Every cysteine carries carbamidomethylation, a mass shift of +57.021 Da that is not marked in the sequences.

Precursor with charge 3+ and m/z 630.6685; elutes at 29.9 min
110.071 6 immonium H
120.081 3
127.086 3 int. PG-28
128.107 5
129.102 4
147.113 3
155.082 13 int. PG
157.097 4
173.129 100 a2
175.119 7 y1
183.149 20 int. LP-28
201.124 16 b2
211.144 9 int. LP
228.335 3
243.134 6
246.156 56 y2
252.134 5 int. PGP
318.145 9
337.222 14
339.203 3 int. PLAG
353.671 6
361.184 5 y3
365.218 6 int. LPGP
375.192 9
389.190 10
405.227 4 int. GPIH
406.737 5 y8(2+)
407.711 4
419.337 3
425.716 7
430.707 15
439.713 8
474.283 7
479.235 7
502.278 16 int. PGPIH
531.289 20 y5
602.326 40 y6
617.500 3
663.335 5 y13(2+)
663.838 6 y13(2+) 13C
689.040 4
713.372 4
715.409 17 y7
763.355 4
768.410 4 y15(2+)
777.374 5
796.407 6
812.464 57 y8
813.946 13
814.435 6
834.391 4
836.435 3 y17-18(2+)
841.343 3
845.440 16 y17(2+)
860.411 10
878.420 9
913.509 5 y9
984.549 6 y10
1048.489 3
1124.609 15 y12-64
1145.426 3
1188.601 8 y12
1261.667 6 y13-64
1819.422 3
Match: SLPGPIHGM[Oxidation]ATPLAGIDAR
ID confidence: firm, 99%
Modifications: oxidation on M9 | Calculated monoisotopic mass: 1888.9829 Da | Precursor error: +0.4 ppm | Explained intensity: 70% | Backbone bonds with an ion: 13 of 18 | Precursor neutral mass: 1888.984 Da

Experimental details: Proteolysis was carried out with trypsin. The instrument used was Q Exactive.